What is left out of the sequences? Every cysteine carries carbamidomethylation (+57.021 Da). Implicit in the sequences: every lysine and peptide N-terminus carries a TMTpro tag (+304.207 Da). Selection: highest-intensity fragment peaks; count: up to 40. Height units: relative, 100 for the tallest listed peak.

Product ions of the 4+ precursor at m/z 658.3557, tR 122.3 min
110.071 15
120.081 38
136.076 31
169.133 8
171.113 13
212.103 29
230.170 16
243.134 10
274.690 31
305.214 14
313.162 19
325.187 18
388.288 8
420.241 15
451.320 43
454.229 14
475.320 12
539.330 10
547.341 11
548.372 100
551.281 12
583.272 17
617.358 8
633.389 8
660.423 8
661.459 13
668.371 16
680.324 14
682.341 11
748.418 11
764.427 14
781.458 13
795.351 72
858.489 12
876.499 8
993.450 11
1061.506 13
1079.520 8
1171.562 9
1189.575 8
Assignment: DMEDPTPVPNIEEVVLPK
Est. probability: 90%
Runners-up: none found
Molecular formula: C105[13C]14H194N22[15N]4O37S
Monoisotopic mass: 2629.4170 Da
Share of listed intensity explained: 60%
Bonds covered: 9 of 17
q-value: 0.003
Organism: Homo sapiens
Observed mass: 2629.394 Da
Order taken from the database: P5-T6, P7-V8, P9-V15
Peak annotations: 212.10 int PN | 243.13 int IE | 274.69 y2 2+ | 305.21 tag ion | 325.19 int PNI | 420.24 b1 | 451.32 y1 | 454.23 int PNIE | 548.37 y2 | 551.28 b2 | 583.27 int PNIEE | 661.46 y3 | 680.32 b3 | 682.34 int PNIEEV | 795.35 b4 | 993.45 b6 | 1171.56 b8-H2O | 1189.58 b8

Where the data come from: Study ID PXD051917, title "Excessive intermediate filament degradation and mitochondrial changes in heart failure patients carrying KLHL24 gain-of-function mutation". This one is from Homo sapiens. Enzymatic digestion was performed using trypsin. Instrument = Orbitrap Exploris 480; fragmentation = HCD.